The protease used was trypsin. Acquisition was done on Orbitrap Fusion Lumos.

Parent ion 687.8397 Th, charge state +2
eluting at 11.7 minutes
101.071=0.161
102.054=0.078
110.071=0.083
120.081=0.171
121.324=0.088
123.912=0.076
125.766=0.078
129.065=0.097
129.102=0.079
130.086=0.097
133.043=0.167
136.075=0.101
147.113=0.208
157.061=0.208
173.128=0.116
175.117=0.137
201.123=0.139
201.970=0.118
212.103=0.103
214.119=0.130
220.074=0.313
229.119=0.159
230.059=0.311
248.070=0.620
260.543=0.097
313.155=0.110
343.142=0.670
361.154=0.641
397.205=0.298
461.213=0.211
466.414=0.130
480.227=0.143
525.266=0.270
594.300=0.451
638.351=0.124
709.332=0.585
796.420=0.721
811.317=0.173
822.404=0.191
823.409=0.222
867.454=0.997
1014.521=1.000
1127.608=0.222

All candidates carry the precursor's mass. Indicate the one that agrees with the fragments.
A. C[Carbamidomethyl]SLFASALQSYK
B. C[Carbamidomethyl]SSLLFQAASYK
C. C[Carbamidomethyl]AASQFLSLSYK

Option A. In terms of matched b and y ions, the counts are 10 for A, 4 for B and 2 for C.

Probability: 0.99
Peak labels:
147.113  y1+
397.205  y3+
525.266  y4+
638.351  y5+
796.420  y7+
867.454  y8+
1014.521  y9+
1127.608  y10+
248.070  b2+
361.154  b3+
129.102  y1-H2O+
130.086  y1-NH3+
230.059  b2-H2O+
343.142  b3-H2O+
133.043  a1+
220.074  a2+
173.128  internal SL-CO
201.123  internal SL
101.071  immonium Q
120.081  immonium F
136.075  immonium Y